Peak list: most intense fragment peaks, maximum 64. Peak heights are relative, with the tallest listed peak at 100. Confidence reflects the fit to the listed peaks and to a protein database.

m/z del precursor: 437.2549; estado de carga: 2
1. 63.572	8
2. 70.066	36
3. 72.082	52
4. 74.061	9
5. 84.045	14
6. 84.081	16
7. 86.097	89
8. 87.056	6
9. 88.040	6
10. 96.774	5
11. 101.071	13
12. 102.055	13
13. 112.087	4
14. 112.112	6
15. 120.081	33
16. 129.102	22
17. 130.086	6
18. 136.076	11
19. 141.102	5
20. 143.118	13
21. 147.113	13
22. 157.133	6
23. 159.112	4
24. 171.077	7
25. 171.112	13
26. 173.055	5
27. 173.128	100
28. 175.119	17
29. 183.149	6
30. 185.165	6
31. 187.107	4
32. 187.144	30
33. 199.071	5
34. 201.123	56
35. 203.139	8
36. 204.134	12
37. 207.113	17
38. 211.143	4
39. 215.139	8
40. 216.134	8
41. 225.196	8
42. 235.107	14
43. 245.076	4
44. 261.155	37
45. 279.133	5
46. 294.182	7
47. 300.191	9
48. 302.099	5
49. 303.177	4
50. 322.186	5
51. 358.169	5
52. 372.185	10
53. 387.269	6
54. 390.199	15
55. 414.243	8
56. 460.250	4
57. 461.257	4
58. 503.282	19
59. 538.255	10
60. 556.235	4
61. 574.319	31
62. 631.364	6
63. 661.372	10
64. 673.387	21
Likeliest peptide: SLVALE(cam)GK
Estimated probability: 70%
Peak labels: imm. V 72.08, imm. K-NH3 84.08, imm. L/I 86.10, y1-H2O 129.10, y1-NH3 130.09, internal VA-CO 143.12, y1 147.11, internal VA 171.11, a2 173.13, y2-NH3 187.11, b2 201.12, y2 204.13, b3 300.19, y3-H2O 372.19, y3 390.20, y4 503.28, y5 574.32, y6 673.39

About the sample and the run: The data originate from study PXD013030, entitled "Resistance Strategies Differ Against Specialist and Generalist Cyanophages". Conditions of this sample: organism: Synechococcus; treatment: cyanophage infection. The digesting enzyme was trypsin. The instrument was Q Exactive, and the fragmentation method was HCD.